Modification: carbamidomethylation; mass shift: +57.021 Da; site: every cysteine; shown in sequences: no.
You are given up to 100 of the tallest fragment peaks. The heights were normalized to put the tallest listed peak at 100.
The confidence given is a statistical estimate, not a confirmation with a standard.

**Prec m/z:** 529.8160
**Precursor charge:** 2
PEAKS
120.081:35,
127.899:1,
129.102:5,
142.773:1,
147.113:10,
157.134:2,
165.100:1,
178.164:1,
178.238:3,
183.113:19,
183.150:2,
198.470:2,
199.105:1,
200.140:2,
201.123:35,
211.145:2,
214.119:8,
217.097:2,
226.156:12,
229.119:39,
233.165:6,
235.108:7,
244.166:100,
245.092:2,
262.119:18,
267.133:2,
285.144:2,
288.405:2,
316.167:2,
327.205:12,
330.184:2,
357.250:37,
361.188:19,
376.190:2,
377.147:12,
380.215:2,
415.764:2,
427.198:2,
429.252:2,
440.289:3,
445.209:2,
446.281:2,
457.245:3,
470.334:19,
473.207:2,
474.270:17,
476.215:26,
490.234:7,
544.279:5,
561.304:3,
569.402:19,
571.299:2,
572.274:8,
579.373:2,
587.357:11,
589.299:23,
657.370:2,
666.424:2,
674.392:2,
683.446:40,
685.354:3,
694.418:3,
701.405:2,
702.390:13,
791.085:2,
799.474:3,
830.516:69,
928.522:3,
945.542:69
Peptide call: LDFNVILPK
Reliability: secure, 99%
Precursor mass error: +0.3 ppm; Explained intensity: 86%; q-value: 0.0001; Taxon: Trichoplusia ni; Measured neutral mass: 1057.617 Da
Identified fragments: 120.08 (F immonium) | 129.10 (y(1)-18) | 147.11 (y(1)) | 183.15 (int(LP-28)) | 201.12 (a(2)) | 211.15 (int(LP)) | 214.12 (int(NV)) | 226.16 (y(2)-18) | 229.12 (b(2)) | 244.17 (y(2)) | 262.12 (int(FN)) | 327.21 (int(NVI)) | 357.25 (y(3)) | 361.19 (int(FNV)) | 376.19 (b(3)) | 377.15 (int(DFN)) | 415.76 (y(7)^2+) | 440.29 (int(NVIL)) | 470.33 (y(4)) | 473.21 (b(4)-17) | 474.27 (int(FNVI)) | 476.22 (int(DFNV)) | 490.23 (b(4)) | 561.30 (a(5)) | 569.40 (y(5)) | 572.27 (b(5)-17) | 589.30 (b(5)) | 666.42 (y(6)-17) | 674.39 (a(6)) | 683.45 (y(6)) | 685.35 (b(6)-17) | 702.39 (b(6)) | 830.52 (y(7)) | 928.52 (y(8)-17) | 945.54 (y(8))

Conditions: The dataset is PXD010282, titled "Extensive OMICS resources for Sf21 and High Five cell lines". The study covers Spodoptera frugiperda and Trichoplusia ni. Experimental condition: strain: High Five; material: cells; extract: tryptic peptides, high pH reversed-phase prefractionated; method: MaxQuant Andromeda peak list, HCD FTMS. Proteins were cut into peptides with trypsin. The peak lists were processed by MaxQuant, which moves fragments of known charge to their 1+ m/z.